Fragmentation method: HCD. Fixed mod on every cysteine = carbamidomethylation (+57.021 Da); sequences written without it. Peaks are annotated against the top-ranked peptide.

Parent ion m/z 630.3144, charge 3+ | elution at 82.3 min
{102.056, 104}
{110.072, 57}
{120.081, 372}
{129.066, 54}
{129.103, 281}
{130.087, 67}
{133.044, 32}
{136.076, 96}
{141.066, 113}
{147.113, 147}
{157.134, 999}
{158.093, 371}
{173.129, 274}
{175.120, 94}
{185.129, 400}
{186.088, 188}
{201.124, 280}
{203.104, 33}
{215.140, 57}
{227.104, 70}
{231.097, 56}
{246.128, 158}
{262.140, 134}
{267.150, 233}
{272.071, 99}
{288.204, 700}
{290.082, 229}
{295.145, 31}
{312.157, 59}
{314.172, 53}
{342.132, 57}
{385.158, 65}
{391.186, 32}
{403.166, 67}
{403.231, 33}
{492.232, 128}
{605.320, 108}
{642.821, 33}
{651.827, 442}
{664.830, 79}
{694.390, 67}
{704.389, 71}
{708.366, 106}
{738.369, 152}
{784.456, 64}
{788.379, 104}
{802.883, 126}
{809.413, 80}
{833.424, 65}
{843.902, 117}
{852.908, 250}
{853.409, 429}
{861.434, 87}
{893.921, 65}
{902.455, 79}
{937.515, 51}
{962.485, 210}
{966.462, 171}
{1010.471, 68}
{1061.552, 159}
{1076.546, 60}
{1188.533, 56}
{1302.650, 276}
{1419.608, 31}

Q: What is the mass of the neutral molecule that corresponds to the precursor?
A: 1887.921 Da, which is the difference m/z − 1.00728 multiplied by 3.

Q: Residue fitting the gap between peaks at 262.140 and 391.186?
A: gap=129.046; residue=glutamate (E); residue mass=129.043

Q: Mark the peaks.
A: 147.113: y1 +K, 262.140: y2 +D, 391.186: y3 +E, 492.232: y4 +T, 605.320: y5 +L, 704.389: y6 +V, 833.424: y7 +E, 1076.546: y9 +DK, 1302.650: y11 +PE, 651.827: y11 2+, 708.366: y12 2+ +L, 788.379: y13 2+ +C, 852.908: y14 2+ +E, 185.129: b2 +AL, 314.172: b3 +E, 642.821: b11 2+, 129.103: y1-H2O, 130.087: y1-NH3, 843.902: y14-H2O 2+, 157.134: a2, 342.132: int. PED, 385.158: int. LEC-H2O, 403.166: int. LEC, 102.056: Imm-E, 133.044: Imm-C(cam), 853.409: y14 2+ iso1

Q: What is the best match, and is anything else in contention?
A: ALECLPEDKEVLTEDK, 99%
Looks chimeric with: NATEFDFEKDKYDIR (3+, m/z 630.97): 175.120: y1, 186.088: b2, 288.204: y2, 403.231: y3, 694.390: y5, 809.413: y6, 937.515: y7